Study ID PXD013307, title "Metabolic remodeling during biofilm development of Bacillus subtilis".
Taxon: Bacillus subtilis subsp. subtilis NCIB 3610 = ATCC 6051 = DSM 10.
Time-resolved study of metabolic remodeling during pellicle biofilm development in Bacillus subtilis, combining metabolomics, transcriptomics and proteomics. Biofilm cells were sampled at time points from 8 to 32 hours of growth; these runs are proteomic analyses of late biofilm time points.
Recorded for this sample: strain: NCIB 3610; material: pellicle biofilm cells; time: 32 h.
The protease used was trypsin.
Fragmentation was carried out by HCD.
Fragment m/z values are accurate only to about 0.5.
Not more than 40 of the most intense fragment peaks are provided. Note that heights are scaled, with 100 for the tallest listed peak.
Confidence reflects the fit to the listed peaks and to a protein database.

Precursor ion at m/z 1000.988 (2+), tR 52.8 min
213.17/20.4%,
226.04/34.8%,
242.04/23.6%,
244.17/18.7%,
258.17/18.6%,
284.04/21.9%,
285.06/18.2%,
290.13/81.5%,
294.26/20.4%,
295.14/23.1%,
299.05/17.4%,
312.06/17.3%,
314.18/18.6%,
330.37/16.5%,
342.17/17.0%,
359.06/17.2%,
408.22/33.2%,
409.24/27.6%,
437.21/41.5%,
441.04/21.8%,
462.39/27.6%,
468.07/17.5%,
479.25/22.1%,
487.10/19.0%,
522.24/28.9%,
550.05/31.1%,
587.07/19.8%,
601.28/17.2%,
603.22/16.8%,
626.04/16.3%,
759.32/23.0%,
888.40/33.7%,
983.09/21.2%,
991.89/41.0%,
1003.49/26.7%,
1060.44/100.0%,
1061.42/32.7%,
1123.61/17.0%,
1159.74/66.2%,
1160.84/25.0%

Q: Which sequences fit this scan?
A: AAM(+15.99)FLYEVGDESAIEALR
Confidence: 99%

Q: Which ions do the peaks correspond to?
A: 290.13 b(3) | 342.17 y(3)-NH3 | 359.06 y(3) | 437.21 b(4) | 522.24 a(5) | 550.05 b(5) | 601.28 y(5) | 759.32 y(7) | 888.40 y(8) | 991.89 parent-H2O(2+) | 1003.49 y(9) | 1060.44 y(10) | 1061.42 y(10) M+1 | 1159.74 y(11) | 1160.84 y(11) M+1

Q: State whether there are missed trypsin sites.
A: No missed sites.

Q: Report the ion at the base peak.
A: It is y(10) at m/z 1060.44: the last 10 residues (GDESAIEALR), charge 1+.

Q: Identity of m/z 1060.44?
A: m/z 1060.44 = y(10); the last 10 residues (GDESAIEALR), charge 1+.

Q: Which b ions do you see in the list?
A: b3, b4 and b5.